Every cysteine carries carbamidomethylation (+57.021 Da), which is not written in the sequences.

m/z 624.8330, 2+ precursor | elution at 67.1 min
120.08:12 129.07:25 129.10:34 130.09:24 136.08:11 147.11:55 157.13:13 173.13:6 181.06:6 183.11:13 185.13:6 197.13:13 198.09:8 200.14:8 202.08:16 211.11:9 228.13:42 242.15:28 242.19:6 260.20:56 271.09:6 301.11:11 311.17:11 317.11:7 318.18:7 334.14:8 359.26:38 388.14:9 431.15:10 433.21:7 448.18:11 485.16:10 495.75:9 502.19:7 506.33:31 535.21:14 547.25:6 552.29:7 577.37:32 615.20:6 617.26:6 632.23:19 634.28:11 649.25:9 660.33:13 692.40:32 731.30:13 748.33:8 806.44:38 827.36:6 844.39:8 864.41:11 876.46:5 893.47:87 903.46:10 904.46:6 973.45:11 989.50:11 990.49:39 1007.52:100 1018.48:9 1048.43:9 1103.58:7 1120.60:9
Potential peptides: {"GALNSNDAFVLK": "firm"}
Modifications: none; Monoisotopic mass: 1247.6510 Da; Matched intensity: 75%; Bond coverage: 10 of 11; Specificity: one end was not made by the enzyme; Residues whose order the peaks leave open: G1-A2
Labelled peaks: 120.08 = immonium F | 129.07 = b2 | 129.10 = y1-H2O | 130.09 = y1-NH3 | 147.11 = y1 | 157.13 = internal AL-CO | 185.13 = internal AL | 200.14 = internal LN-CO | 202.08 = internal NS | 228.13 = internal LN | 242.15 = b3 | 242.19 = y2-H2O | 260.20 = y2 | 301.11 = internal NDA | 317.11 = internal SND | 318.18 = internal AFV | 334.14 = internal DAF | 359.26 = y3 | 388.14 = internal SNDA | 431.15 = internal NSND | 433.21 = internal DAFV | 448.18 = internal NDAF | 495.75 = y9-NH3 2+ | 506.33 = y4 | 552.29 = y10-NH3 2+ | 577.37 = y5 | 692.40 = y6 | 806.44 = y7 | 893.47 = y8 | 989.50 = y9-H2O | 990.49 = y9-NH3 | 1007.52 = y9 | 1103.58 = y10-NH3 | 1120.60 = y10

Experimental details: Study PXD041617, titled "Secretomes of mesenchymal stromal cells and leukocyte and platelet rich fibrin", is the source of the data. The sample was sourced from Homo sapiens. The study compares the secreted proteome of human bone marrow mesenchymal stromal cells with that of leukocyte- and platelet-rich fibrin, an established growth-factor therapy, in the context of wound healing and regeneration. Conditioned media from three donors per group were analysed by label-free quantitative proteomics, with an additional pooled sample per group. Conditions of this sample: material: L-PRF conditioned medium; extract: conditioned medium, 3 kDa ultrafiltration. Peptides were generated by digestion with trypsin. Precursors were fragmented using HCD; instrument: LTQ Orbitrap Elite.